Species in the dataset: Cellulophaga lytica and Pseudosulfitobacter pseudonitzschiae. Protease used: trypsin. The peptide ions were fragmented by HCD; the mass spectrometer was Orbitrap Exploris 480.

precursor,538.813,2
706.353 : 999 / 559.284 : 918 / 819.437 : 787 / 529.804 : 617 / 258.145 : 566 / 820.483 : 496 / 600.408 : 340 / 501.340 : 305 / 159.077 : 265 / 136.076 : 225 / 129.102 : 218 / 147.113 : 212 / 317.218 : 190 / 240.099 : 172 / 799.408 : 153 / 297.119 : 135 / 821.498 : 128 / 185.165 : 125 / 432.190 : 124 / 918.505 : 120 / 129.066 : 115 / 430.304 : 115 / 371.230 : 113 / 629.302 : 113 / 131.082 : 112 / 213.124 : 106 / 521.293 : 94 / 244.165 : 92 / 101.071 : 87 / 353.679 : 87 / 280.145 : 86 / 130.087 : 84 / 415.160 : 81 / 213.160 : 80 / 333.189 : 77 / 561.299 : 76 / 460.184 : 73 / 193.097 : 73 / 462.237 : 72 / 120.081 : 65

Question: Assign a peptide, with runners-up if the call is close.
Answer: QQGYVAIGIK (prob. 0.90)

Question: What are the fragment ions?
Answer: 529.80 = precursor-H2O++, 600.41 = y6+, 501.34 = y5+, 136.08 = imm. Y, 129.10 = y1-H2O+, 147.11 = y1+, 317.22 = y3+, 240.10 = b2-NH3+, 799.41 = b8-H2O+, 297.12 = b3-NH3+, 430.30 = y4+, 629.30 = b6-H2O+, 101.07 = a1+, 130.09 = y1-NH3+, 460.18 = b4-NH3+

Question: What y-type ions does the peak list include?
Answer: y1, y3, y4, y5 and y6.